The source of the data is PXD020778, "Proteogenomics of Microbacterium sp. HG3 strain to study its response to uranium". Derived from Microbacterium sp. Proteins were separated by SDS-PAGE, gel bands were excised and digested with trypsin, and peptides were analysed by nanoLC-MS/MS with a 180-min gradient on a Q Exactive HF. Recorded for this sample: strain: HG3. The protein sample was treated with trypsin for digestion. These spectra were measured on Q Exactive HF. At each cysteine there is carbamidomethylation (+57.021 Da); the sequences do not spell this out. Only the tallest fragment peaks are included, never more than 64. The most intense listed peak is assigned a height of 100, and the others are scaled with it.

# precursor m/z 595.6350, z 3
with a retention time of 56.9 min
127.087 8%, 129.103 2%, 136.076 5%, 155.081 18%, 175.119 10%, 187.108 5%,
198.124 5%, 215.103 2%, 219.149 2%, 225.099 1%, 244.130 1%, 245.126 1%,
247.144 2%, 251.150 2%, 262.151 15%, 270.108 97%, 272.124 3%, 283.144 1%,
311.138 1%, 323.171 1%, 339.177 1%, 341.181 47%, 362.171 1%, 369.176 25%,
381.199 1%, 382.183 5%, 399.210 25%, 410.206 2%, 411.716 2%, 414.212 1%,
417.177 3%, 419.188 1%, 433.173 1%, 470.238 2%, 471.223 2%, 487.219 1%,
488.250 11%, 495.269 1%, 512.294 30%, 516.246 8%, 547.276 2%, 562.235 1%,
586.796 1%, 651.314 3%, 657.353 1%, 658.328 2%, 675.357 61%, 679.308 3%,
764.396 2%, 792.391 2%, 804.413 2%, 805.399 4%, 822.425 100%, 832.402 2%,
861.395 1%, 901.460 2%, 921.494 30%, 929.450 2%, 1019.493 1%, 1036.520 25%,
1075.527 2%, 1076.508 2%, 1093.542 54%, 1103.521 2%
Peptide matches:
- NFNRDDVVTVSLSYR | 60%
Precursor neutral mass: 1783.883 Da
Peak labels: 136.076 is imm Y | 175.119 is y1 | 512.294 is y9^2 | 861.395 is b7